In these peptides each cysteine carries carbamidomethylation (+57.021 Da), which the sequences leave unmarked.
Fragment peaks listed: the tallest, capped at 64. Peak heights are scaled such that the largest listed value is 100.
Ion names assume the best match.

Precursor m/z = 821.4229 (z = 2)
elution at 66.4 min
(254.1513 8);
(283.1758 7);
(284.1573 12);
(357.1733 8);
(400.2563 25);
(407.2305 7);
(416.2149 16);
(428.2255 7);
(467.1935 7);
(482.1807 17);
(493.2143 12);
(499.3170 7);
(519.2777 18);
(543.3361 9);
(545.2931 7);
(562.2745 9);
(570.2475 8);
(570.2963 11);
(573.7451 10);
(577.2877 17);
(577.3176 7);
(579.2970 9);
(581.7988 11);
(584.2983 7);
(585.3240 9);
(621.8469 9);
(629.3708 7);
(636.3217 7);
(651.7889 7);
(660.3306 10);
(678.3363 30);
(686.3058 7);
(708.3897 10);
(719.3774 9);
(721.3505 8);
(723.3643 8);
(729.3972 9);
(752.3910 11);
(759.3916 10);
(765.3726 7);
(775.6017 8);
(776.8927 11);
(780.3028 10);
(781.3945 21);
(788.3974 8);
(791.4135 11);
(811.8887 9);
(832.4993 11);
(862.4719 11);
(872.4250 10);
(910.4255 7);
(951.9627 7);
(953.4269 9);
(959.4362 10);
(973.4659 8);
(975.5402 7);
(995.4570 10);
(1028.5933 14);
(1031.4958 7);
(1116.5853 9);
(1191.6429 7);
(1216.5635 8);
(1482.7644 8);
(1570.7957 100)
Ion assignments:
545.2931: y10²⁺
577.2877: y5
660.3306: y6-H2O
678.3363: y6
776.8927: y15-H2O²⁺
791.4135: y7
975.5402: y9
1570.7957: y15
Top candidate: APPDATNLAITSDDLK, probability 0.90
Modifications: none; Calculated mass: 1640.8257 Da; Precursor mass error: +3.4 ppm; Backbone bonds with an ion: 6 of 15; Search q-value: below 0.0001; Source protein: DNA repair/transcription protein mms19 (mms19, Q9UTR1); Location: 220-235; Taxon: Schizosaccharomyces pombe; Measured neutral mass: 1640.831 Da; Order taken from the database: P2-T6, L8-A9, S12-K16

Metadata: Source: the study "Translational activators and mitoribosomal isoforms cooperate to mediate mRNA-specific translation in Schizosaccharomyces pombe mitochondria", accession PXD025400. Species of origin: Schizosaccharomyces pombe 927. The sample: material: mitochondria; extract: anti-cMyc immunoprecipitate. Protease used: trypsin. MS/MS acquired on timsTOF Pro.